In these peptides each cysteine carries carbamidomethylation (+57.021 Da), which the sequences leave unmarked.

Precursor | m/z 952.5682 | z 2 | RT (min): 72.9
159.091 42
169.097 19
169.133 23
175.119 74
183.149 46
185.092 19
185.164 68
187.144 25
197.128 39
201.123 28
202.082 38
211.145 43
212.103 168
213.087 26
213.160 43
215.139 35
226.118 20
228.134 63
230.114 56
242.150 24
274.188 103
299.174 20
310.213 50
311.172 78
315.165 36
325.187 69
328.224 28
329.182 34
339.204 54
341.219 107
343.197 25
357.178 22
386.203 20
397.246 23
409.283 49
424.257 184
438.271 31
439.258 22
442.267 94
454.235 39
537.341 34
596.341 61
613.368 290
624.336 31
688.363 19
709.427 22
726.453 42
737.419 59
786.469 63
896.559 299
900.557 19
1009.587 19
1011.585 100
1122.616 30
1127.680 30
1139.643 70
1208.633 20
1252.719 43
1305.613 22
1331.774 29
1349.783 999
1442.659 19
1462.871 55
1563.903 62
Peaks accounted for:
| m/z | ion |
|---|---|
| 175.12 | y1 +R |
| 274.19 | y2 +V |
| 613.37 | y5 +PLE |
| 726.45 | y6 +I |
| 896.56 | y8 +GL |
| 1011.59 | y9 +D |
| 1139.64 | y10 +Q |
| 1252.72 | y11 +L |
| 1349.78 | y12 +P |
| 1462.87 | y13 +L |
| 1563.90 | y14 +T |
| 213.16 | b2 +IV |
| 341.22 | b3 +Q |
| 442.27 | b4 +T |
| 386.20 | y3-NH3 |
| 596.34 | y5-NH3 |
| 709.43 | y6-NH3 |
| 1122.62 | y10-NH3 |
| 1331.77 | y12-H2O |
| 424.26 | b4-H2O |
| 537.34 | b5-H2O |
| 185.16 | a2 |
| 183.15 | int(LP-CO) |
| 187.14 | int(TL-CO) |
| 197.13 | int(TL-H2O) |
| 211.15 | int(LP) |
| 212.10 | int(QT-H2O) |
| 215.14 | int(TL) |
| 228.13 | int(VQ) |
| 230.11 | int(QT) |
| 242.15 | int(LQ) |
| 311.17 | int(VQT-H2O) |
| 325.19 | int(QTL-H2O) |
| 329.18 | int(VQT) |
| 339.20 | int(PLQ) |
| 343.20 | int(QTL) |
| 357.18 | int(LQD) |
| 439.26 | int(PLEV) |
| 624.34 | int(PLQDGL) |
Candidate: IVQTLPLQDGLIPLEVR (very strong)
Calculated mass: 1903.1142 Da
Error: +4.0 ppm
Taxon: Zalophus californianus
Observed mass: 1903.122 Da
Order taken from the database: I1-V2, G10-L11, P13-E15

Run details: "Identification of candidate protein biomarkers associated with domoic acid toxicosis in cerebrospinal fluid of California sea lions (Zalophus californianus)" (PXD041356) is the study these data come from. organism=Zalophus californianus. Experimental condition: material: cerebrospinal fluid; setting: stranded animals in rehabilitation, collected post-mortem. The proteins had been digested by trypsin. Instrument = Orbitrap Fusion Lumos.